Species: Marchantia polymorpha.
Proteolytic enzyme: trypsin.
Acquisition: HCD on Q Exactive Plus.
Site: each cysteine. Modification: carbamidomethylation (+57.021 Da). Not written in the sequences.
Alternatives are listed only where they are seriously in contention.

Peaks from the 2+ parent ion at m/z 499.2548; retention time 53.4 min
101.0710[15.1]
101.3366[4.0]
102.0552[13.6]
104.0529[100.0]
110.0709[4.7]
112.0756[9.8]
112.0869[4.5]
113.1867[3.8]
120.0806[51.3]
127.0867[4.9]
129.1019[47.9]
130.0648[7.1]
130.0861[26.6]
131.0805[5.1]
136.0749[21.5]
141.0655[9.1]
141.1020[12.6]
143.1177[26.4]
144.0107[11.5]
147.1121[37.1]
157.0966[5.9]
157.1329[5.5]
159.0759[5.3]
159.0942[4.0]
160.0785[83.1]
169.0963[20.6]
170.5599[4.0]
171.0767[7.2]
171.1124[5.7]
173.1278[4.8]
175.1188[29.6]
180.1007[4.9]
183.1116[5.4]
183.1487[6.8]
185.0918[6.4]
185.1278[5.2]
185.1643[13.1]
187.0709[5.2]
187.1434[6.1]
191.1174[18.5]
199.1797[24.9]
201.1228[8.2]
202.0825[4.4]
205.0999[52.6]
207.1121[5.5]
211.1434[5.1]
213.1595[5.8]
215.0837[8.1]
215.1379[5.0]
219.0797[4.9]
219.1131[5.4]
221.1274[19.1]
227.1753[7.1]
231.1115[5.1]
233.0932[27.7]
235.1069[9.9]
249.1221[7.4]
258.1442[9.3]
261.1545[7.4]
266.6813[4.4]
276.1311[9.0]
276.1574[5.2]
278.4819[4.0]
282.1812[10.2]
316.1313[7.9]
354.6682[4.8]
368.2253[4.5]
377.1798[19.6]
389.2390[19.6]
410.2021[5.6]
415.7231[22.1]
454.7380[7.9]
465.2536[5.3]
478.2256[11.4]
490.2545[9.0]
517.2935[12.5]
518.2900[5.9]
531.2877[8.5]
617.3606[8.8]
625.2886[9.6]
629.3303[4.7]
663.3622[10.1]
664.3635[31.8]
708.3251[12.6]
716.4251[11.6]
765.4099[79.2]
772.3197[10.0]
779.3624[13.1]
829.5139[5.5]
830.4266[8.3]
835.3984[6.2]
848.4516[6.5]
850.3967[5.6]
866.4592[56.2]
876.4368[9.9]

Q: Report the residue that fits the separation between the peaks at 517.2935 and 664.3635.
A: The gap comes to 147.0700. The residue that fits is phenylalanine (F), residue mass 147.0684.

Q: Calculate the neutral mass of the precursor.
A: 996.495 Da, i.e. (m/z − 1.00728) × 2.

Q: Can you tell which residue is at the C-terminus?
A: The residue is lysine (K).

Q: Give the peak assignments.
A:
* 147.11 = y1 +K
* 276.16 = y2 +E
* 389.24 = y3 +L
* 517.29 = y4 +Q
* 664.36 = y5 +F
* 765.41 = y6 +T
* 866.46 = y7 +T
* 233.09 = b2 +MT
* 129.10 = y1-18
* 130.09 = y1-17
* 258.14 = y2-18
* 848.45 = y7-18
* 215.08 = b2-18
* 316.13 = b3-18
* 205.10 = a2
* 490.25 = precursor-18^2
* 377.18 = TFQ internal
* 478.23 = TTFQ internal
* 101.07 = imm(Q)
* 102.06 = imm(E)
* 104.05 = imm(M)
* 120.08 = imm(F)

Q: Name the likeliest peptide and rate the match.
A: MTTFQLEK
Estimated confidence: near certain, 99%
Other contenders: -

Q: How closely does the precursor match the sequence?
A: By calculation the m/z is 499.2548, which means an error of 0.0 ppm.

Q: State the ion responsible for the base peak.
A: m/z 104.0529 represents imm(M), namely the immonium ion of methionine.

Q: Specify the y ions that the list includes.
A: y1, y2, y3, y4, y5, y6 and y7.

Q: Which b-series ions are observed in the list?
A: b2.